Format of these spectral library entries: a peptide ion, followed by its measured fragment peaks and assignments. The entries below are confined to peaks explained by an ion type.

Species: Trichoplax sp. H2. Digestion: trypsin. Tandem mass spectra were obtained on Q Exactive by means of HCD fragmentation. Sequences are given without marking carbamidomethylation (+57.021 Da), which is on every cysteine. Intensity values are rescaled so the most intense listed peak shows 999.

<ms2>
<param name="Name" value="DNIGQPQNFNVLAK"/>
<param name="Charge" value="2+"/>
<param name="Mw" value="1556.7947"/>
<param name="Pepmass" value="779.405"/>
<mass_to_charge>120.0809 129.1019 130.0859 147.1122 157.1320 171.1118 185.1277 200.1396 202.0826 212.0664 213.0498 218.1496 226.1164 230.0768 299.1706 315.1658 331.2329 343.1603 383.1549 400.1825 487.2264 511.2122 515.7847 700.3413 805.4512 1030.5637 1215.6477</mass_to_charge>
<ab>428 184 99 167 26 112 30 39 36 106 49 108 32 999 101 98 37 162 47 121 27 31 190 121 51 595 148</ab>
<annotation>"immonium F" "y1-H2O" "y1-NH3" "y1" "int LA-CO" "int IG" "int LA" "y2-H2O" "a2" "b2-H2O" "b2-NH3" "y2" "int QP" "b2" "int IGQ" "a3" "y3" "b3" "b4-NH3" "b4" "int PQNF" "b5-NH3" "y9(2+)" "int PQNFNV" "y7" "y9" "y11"</annotation>
</ms2>
Match confidence: 99%

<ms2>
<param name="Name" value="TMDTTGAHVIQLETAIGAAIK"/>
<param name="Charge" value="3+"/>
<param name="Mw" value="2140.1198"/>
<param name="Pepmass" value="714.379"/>
<mass_to_charge>147.1119 157.1326 173.0910 185.1272 200.1017 205.0994 215.1383 217.0803 233.0941 237.1331 242.1480 243.1311 247.0730 260.1948 266.1235 313.1843 331.2322 348.1211 365.1895 371.1901 402.2685 459.2906 478.2737 548.8188 572.3720 578.2759 643.4127 732.4298 744.4579 846.9771 855.4823 873.5021 897.5059 946.0126 946.5130 955.0181 986.5788 1020.5369 1027.4832 1097.6072 1114.6372 1155.5332 1227.7207 1326.7864</mass_to_charge>
<ab>241 53 29 28 65 999 104 75 287 27 98 91 51 162 42 52 87 179 62 50 53 307 28 27 146 46 176 53 262 58 25 170 108 85 138 455 157 26 57 53 119 94 241 99</ab>
<annotation>"y1" "int AI-CO" "int TA" "int AI" "int GAA" "a2" "int LE-CO" "int DT" "b2" "int HV" "int IQ" "int LE" "int MD" "y2" "int GAH" "int AIGA" "y3" "b3" "int GAHV" "int QLE" "y4" "y5" "int HVIQ" "y11-H2O(2+)" "y6" "b11(2+)" "y7" "y14(2+)" "y8" "y17(2+)" "y9-H2O" "y9" "y18(2+)" "y19-H2O(2+)" "y19-NH3(2+)" "y19(2+)" "y10" "y20(2+)" "b10" "y11-NH3" "y11" "b11" "y12" "y13"</annotation>
</ms2>
Match confidence: 99%